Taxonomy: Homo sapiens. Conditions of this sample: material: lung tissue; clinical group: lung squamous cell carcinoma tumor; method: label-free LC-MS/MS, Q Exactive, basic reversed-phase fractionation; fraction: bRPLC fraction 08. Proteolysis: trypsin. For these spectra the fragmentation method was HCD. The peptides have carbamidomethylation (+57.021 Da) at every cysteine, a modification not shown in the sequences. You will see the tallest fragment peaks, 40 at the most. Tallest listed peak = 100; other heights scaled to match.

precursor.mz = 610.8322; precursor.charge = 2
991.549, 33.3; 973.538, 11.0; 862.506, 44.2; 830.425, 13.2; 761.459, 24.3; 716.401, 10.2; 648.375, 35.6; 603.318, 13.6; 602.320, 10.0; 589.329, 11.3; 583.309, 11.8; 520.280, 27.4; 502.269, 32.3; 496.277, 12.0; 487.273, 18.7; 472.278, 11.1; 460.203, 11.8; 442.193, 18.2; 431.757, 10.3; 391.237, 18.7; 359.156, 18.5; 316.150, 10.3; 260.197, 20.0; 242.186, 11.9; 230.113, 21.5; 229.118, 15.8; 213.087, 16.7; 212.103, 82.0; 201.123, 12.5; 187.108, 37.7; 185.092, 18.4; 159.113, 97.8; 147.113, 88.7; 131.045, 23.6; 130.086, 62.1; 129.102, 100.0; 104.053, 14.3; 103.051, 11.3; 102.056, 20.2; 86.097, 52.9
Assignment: [+43.0058]-SVETLKEMIK
Posterior probability: 0.99
Mods: carbamylation on the N-terminus
Theoretical neutral mass: 1219.6482 Da
Share of listed intensity explained: 80%
Backbone bonds with an ion: 9 of 9
Protein match: Pyruvate kinase PKM (PKM, P14618)
Protein positions: 57-66
Taxon: Homo sapiens
Neutral mass: 1219.650 Da
Order not fixed by the main ion series: none
Peak identities: y1-H2O+ = 129.102; y1+ = 147.113; b2-H2O+ = 212.103; y1-NH3+ = 130.086; immonium L/I = 86.097; y7+ = 862.506; y5+ = 648.375; y8+ = 991.549; y4-H2O+ = 502.269; y4+ = 520.280; y6+ = 761.459; b1+ = 131.045; b2+ = 230.113; immonium E = 102.056; y2+ = 260.197; y3+ = 391.237; y8-H2O++ = 487.273; b3+ = 359.156; b4-H2O+ = 442.193; int(VE) = 229.118; immonium M = 104.053; b7+ = 830.425; int(VE-CO) = 201.123; y8++ = 496.277; y2-H2O+ = 242.186; b4+ = 460.203; a1+ = 103.051; int(ETLK) = 472.278; y8-H2O+ = 973.538; y7++ = 431.757; parent-NH3++ = 602.320